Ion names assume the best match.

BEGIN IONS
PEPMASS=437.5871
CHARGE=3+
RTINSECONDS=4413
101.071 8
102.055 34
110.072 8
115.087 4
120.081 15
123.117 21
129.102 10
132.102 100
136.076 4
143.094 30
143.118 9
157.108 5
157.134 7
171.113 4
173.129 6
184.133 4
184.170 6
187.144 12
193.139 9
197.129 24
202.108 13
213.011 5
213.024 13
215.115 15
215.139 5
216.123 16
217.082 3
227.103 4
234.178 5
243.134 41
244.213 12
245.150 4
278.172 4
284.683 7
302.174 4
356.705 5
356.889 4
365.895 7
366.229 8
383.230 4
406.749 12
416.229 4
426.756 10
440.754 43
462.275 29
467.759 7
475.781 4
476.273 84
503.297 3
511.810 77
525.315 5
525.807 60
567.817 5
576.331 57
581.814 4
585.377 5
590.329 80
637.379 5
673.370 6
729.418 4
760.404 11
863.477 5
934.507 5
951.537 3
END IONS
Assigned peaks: 132.10 y1, 476.27 b8^2, 590.33 b10^2, 525.81 b9^2, 440.75 b7^2, 243.13 y2-H2O, 102.06 E immonium, 197.13 internal VP, 143.12 internal AV-CO, 467.76 b8-NH3^2, 637.38 b5-NH3, 934.51 b8-NH3, 863.48 b7-NH3, 581.81 b10-NH3^2, 227.10 internal PE, 278.17 b4^2, 171.11 internal AV, 951.54 b8
Best hit: RELRVPEAVEL (0.99)
Mods: none; Molecular formula: C57H99N17O18; Theoretical neutral mass: 1309.7354 Da; Bond coverage: 5 of 10; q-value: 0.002; Protein match: Zinc finger and BTB domain-containing protein 48 (ZBTB48, P10074); Location: 100-110; Taxon: Homo sapiens; Precursor neutral mass: 1309.739 Da; Stretches of unproven order: R1-R4, V5-E7

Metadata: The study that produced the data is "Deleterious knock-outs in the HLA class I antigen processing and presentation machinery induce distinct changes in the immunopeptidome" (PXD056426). Sample: Homo sapiens. Take into account that no protease digestion was applied to these peptides. Acquisition: HCD on Q Exactive HF.